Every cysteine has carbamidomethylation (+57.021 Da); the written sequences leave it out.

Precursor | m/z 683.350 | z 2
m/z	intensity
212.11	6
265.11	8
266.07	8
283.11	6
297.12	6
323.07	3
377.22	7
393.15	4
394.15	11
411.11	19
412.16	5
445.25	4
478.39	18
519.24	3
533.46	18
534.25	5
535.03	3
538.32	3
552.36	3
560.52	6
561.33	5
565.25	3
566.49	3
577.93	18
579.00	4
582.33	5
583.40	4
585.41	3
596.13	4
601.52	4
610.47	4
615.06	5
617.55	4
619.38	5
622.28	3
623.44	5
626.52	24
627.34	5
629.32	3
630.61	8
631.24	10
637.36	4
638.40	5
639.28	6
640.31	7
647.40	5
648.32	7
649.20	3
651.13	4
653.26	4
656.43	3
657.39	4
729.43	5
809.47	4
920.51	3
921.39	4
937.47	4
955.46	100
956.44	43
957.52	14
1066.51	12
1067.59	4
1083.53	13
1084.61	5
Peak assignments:
212.11,b2
265.11,b3-H2O
266.07,b3-NH3
283.11,b3
393.15,b4-H2O
394.15,b4-NH3
411.11,b4
412.16,b4 isotope
445.25,y4
478.39,y8^2+
533.46,y9-H2O^2+
565.25,y5-NH3
577.93,y10^2+
582.33,y5
626.52,y11^2+
637.36,b6
729.43,y6
921.39,b8
937.47,y8-H2O
955.46,y8
956.44,y8 isotope
1066.51,y9-NH3
1067.59,y9-NH3 isotope
1083.53,y9
1084.61,y9 isotope
Possible peptides: {"NPAQPEFHQAVK": "high, 99%"}
Modified residues: none
Molecular formula: C61H92N18O18
Monoisotopic mass: 1364.6837 Da
Cleavages seen: 7 of 11
Measured neutral mass: 1364.685 Da

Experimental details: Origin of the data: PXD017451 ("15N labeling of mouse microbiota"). Conditions of this sample: organism: Mus musculus gut microbiota; material: stool; treatment: 15N-labelled diet; mixture: labelled sample plus unlabelled day 0 reference. enzyme=trypsin. The peptide ions were fragmented by CID; the mass spectrometer was LTQ Orbitrap Elite. The fragment scans are low resolution (about ±0.5 m/z).